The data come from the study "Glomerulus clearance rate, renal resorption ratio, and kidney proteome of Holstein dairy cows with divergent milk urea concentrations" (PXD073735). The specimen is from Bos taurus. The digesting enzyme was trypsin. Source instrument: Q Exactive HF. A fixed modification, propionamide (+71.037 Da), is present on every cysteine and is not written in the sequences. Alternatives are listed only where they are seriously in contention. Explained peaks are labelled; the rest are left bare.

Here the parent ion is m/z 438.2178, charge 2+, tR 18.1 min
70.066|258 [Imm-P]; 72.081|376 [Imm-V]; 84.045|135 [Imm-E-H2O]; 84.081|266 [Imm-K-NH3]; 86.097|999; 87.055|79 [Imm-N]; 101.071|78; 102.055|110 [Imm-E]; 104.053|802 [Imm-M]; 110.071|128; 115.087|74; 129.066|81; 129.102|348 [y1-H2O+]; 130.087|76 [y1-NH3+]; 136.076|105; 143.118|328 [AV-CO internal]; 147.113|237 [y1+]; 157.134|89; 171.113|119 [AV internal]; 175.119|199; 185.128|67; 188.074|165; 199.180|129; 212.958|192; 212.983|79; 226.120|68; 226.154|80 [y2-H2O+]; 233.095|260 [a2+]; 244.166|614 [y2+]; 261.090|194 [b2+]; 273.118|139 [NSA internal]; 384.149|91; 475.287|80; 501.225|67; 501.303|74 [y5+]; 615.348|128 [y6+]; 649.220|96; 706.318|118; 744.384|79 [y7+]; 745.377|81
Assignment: MENSAVPK (confidence 99%)
Molecular formula: C36H62N10O13S; Intensity explained: 61%; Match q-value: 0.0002; Protein: SF3B2 protein (SF3B2, A4FV01); Position in protein: 414-421; Measured neutral mass: 874.421 Da; Residues whose order the peaks leave open: S4-V6